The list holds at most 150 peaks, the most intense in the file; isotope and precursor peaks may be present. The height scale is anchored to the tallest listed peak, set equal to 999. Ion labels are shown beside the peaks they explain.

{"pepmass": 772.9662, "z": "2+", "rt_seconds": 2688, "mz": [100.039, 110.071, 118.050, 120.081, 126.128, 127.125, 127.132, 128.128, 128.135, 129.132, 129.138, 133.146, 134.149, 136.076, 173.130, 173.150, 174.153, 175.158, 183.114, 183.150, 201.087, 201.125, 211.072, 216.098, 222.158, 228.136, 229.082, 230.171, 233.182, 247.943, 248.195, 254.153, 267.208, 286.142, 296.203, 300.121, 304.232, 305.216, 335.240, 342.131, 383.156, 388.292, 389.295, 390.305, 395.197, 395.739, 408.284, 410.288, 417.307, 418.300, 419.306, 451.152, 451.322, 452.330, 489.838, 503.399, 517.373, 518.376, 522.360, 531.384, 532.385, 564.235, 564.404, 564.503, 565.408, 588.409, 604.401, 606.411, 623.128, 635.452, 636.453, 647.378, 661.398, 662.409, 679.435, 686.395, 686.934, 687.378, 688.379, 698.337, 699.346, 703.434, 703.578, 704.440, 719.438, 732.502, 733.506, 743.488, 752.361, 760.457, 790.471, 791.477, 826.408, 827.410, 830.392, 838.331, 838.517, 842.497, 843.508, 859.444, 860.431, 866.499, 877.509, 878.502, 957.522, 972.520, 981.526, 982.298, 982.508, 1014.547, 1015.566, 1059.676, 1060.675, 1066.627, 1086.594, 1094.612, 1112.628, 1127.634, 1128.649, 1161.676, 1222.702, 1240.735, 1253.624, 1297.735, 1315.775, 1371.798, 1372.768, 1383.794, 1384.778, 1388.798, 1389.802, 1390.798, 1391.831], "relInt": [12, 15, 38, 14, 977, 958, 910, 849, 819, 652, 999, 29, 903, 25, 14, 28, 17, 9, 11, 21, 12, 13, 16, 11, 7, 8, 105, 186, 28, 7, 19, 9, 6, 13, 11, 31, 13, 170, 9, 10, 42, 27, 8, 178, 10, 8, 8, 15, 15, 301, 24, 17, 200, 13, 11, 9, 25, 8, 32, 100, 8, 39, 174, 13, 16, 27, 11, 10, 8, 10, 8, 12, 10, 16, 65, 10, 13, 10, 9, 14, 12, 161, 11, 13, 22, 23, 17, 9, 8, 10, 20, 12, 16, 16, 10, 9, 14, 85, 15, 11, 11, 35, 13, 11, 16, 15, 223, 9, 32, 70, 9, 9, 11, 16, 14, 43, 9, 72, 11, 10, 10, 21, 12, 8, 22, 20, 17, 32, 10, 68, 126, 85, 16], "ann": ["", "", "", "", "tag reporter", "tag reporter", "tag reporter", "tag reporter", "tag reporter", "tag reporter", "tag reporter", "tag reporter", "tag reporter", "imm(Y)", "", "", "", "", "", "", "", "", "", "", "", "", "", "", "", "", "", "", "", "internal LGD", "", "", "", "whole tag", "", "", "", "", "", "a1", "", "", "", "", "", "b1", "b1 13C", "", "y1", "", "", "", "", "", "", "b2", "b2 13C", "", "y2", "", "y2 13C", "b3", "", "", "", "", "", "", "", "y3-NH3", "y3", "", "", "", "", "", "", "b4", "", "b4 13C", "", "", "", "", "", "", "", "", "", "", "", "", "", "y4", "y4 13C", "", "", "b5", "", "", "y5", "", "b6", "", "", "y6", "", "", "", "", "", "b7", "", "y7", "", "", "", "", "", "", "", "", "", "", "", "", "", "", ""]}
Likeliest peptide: [+304.2071]-ILGDYDIK[+304.2071], confident
Calculated monoisotopic mass: 1543.9107 Da
Mass error: +4.6 ppm
Explained intensity: 82%
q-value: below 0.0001
Source protein: Synapsin-2 (Syn2, Q64332)
Residues: 136-143
Taxon: Mus musculus
Neutral mass: 1543.918 Da
Stretches of unproven order: none

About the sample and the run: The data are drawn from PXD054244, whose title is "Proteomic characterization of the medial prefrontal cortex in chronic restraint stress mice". The sample was taken from Mus musculus. The sample: material: medial prefrontal cortex. Protein cleavage by trypsin. What were the spectra measured on? Orbitrap Fusion Lumos.